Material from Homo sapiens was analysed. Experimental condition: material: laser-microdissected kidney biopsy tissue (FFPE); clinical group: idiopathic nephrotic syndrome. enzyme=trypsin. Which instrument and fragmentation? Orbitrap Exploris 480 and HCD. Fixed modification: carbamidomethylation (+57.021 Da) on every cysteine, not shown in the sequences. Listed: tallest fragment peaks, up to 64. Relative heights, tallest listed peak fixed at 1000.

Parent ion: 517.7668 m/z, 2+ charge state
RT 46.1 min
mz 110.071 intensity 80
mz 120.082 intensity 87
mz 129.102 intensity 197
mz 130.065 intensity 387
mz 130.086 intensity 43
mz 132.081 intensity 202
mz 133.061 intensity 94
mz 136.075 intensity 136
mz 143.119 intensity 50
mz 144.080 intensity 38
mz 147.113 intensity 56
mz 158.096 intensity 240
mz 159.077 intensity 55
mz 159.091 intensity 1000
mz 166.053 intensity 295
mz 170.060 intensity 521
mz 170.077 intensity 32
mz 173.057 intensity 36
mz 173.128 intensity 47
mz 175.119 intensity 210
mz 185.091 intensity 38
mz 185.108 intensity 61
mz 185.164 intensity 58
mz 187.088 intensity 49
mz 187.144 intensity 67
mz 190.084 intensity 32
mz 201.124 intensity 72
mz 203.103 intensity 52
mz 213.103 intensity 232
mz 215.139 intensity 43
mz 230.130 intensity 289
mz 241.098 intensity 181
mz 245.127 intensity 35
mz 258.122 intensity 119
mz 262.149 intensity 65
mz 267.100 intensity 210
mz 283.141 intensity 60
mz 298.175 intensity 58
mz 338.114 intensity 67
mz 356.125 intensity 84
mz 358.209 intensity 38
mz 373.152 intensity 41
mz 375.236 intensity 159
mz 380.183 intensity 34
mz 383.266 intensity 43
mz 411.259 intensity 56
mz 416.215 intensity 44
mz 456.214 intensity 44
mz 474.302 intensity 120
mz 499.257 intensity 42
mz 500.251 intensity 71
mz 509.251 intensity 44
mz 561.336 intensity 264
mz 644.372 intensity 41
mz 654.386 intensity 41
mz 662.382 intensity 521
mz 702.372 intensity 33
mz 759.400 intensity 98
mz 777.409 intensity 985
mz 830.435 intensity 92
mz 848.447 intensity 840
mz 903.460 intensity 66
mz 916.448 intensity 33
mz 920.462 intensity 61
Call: WADTSVLSR (almost certain, 99%)
Modifications: none
Calculated monoisotopic mass: 1033.5193 Da
Precursor error: -0.2 ppm
Explained intensity: 54%
Bond coverage: 8 of 8
Protein match: Methylmalonate-semialdehyde/malonate-semialdehyde dehydrogenase [acylating], mitochondrial (ALDH6A1, Q02252)
Protein's organism: Homo sapiens
Observed mass: 1033.519 Da
Order taken from the database: none
Annotation: immonium W (159.091); int(LS-28) (173.128); y1 (175.119); int(LS) (201.124); a2 (230.130); y2-17 (245.127); b2 (258.122); y2 (262.149); y3-17 (358.209); b3 (373.152); y3 (375.236); y8-17(2+) (416.215); y4 (474.302); prec-17(2+) (509.251); y5 (561.336); y6-18 (644.372); y6 (662.382); y7-18 (759.400); y7 (777.409); y8-18 (830.435); y8 (848.447)